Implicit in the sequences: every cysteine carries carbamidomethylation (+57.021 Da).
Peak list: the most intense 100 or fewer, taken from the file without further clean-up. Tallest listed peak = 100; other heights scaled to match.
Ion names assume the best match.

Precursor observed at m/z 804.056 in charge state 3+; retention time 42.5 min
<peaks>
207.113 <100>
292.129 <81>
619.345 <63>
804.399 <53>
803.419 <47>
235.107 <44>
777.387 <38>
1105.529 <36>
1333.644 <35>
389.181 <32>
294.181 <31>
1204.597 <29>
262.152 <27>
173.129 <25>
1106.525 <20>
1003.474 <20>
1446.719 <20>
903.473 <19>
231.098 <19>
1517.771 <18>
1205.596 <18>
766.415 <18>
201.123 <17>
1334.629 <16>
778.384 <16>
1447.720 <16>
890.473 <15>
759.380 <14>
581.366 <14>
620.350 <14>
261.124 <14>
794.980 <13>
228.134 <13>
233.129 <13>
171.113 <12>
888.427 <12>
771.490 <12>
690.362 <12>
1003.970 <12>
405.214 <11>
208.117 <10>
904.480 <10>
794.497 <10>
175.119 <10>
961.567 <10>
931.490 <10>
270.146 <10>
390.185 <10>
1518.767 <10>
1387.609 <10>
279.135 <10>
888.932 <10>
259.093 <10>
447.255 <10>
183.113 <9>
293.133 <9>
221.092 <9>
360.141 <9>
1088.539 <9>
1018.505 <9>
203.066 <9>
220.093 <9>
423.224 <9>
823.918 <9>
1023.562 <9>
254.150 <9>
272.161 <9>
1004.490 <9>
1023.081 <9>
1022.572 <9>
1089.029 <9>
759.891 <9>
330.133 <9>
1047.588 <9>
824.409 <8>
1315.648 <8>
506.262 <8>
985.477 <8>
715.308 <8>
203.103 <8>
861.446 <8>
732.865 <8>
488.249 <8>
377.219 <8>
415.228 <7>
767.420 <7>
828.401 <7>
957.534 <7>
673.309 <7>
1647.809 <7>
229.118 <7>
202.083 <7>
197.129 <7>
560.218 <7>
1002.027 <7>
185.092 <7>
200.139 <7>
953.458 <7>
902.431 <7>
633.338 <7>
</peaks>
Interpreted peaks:
- internal GL, 171.11
- internal PV, 197.13
- internal EV-CO, 201.12
- internal SD, 203.07
- internal TE-CO, 203.10
- a2, 207.11
- a2 isotope, 208.12
- internal YG, 221.09
- internal EV, 229.12
- internal TE, 231.10
- b2, 235.11
- internal GLT-H2O, 254.15
- internal EE, 259.09
- internal GLT, 272.16
- b3, 292.13
- b3 isotope, 293.13
- y2, 294.18
- internal EEA, 330.13
- internal TEE, 360.14
- a4, 377.22
- b4, 405.21
- y3, 423.22
- b5-H2O, 488.25
- b5, 506.26
- y5, 619.35
- y5 isotope, 620.35
- y13++, 759.38
- y6, 766.42
- y6 isotope, 767.42
- y14++, 823.92
- y15++, 888.43
- y15++ isotope, 888.93
- y7, 903.47
- y7 isotope, 904.48
- b18-H2O++, 985.48
- y17++, 1003.47
- y17++ isotope, 1003.97
- y8, 1018.51
- y19++, 1088.54
- y9, 1105.53
- y9 isotope, 1106.53
- y10, 1204.60
- y10 isotope, 1205.60
- y11-H2O, 1315.65
- y11, 1333.64
- y12, 1446.72
- y12 isotope, 1447.72
- y13, 1517.77
- y13 isotope, 1518.77
Ranked matches: {"AYGLTEEEALEVSDHFPVEFK": "99%"}
Modifications: none
Neutral mass: 2409.146 Da
Order not fixed by the main ion series: A1-Y2, P17-V18, F20-K21

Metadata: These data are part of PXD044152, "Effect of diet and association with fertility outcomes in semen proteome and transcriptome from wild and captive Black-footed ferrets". Species: Mustela nigripes. Semen from wild and captive black-footed ferrets kept on different diets (wild prairie dog diet, control horsemeat diet, vitamin E supplemented diet, carcass diet) was profiled by proteomics and transcriptomics to explore links between diet, captivity and fertility. For proteomics, semen from animals of the same diet group was pooled because protein amounts were small. Experimental condition: material: semen (pooled by diet group); method: C18 nanoLC 60 min, Orbitrap Exploris 480, data-dependent acquisition. Proteins were subjected to digestion with trypsin.